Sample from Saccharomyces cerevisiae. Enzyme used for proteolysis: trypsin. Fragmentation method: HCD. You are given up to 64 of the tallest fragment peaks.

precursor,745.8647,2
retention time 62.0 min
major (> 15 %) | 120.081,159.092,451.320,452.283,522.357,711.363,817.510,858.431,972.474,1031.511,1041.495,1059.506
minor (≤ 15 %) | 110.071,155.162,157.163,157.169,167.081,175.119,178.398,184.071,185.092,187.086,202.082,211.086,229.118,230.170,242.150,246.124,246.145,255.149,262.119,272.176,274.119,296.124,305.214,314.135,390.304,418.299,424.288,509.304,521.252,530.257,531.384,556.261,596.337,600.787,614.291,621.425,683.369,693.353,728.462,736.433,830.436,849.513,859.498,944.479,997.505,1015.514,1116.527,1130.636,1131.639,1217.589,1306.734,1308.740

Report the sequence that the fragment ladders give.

With a charge of 2+, the precursor at m/z 745.8647 amounts to 1489.715 Da as a neutral molecule.

With a proton (1.007) as the starting point, the b ladder from the N-terminus reads:
b1 452.283: +451.276 = F with the terminal +304.21
b2 509.304: +57.021 = G
b3 596.337: +87.033 = S
b4 711.363: +115.026 = D
b5 858.431: +147.068 = F
b6 972.474: +114.043 = N
b7 1059.506: +87.032 = S
What remains between the final b ion and the whole peptide (MH+, less water)? 413.21 = a gap (residues unknown)

Together the steps give [+304.2071]-FGSDFNS[413.21], with each open stretch written as its mass.

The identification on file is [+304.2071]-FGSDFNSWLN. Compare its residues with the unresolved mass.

WLN weighs 413.206, for the gap of 413.21.
Total: 1489.716 Da calculated, 1489.715 Da from the precursor.

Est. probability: 0.99
Peak identities:
120.08: imm F
159.09: imm W
184.07: internal-NS-H2O
202.08: internal-NS
229.12: y_2-NH3
246.12: internal-SW-CO
246.15: y_2
262.12: internal-FN
274.12: internal-SW
305.21: cleaved tag
424.29: a_1
452.28: b_1
509.30: b_2
596.34: b_3
683.37: a_4
693.35: b_4-H2O
711.36: b_4
830.44: a_5
858.43: b_5
944.48: a_6
972.47: b_6
1031.51: a_7
1041.50: b_7-H2O
1059.51: b_7